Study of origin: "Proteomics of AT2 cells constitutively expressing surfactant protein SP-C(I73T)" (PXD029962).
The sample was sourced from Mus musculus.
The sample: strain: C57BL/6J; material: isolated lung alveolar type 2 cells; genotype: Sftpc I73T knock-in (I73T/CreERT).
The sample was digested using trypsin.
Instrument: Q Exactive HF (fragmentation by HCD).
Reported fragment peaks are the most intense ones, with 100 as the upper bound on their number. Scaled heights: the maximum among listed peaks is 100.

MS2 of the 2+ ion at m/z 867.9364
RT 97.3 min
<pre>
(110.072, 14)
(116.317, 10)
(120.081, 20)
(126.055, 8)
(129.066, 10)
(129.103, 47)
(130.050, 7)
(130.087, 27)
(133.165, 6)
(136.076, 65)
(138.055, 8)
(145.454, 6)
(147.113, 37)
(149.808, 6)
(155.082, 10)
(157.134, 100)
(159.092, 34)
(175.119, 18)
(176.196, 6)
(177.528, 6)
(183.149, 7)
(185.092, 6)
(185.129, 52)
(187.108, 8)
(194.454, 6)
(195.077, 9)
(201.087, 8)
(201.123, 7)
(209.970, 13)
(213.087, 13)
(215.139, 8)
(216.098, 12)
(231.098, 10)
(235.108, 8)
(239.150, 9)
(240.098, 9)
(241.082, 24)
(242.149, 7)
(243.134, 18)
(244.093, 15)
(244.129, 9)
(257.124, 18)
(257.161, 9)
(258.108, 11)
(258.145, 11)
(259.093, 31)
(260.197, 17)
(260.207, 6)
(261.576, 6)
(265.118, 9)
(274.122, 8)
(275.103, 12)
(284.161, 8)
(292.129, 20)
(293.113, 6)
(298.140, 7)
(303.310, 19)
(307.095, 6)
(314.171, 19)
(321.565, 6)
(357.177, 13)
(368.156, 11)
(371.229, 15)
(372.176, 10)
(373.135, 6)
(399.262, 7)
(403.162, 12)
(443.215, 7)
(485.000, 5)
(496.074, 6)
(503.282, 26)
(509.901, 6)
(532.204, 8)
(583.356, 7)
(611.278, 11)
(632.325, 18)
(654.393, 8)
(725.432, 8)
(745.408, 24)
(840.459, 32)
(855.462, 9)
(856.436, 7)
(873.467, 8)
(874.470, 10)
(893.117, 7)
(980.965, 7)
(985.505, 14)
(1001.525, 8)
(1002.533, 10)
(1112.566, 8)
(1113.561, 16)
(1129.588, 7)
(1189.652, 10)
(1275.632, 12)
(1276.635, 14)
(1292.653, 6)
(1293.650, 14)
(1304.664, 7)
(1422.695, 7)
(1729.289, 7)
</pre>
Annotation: 129.103 -> y1-H2O; 130.087 -> y1-NH3; 136.076 -> imm. Y; 147.113 -> y1; 157.134 -> a2; 185.129 -> b2; 260.197 -> y2; 314.171 -> b3; 357.177 -> int(LEN); 371.229 -> y3-H2O; 372.176 -> int(LEE); 373.135 -> int(ENE); 443.215 -> b4; 503.282 -> y4; 632.325 -> y5; 745.408 -> y6; 855.462 -> y7-H2O; 856.436 -> y7-NH3; 873.467 -> y7; 1001.525 -> y8; 1002.533 -> y8 M+1; 1112.566 -> y9-NH3; 1129.588 -> y9; 1275.632 -> y10-NH3; 1276.635 -> y10-NH3 M+1; 1292.653 -> y10
Peptide call: ALEEYQQQLENELK
Estimated confidence: confident
Modified residues: none; Formula: C75H119N19O28; Theoretical neutral mass: 1733.8472 Da; Explained intensity: 42%; Bond coverage: 11 of 13; Protein's organism: Mus musculus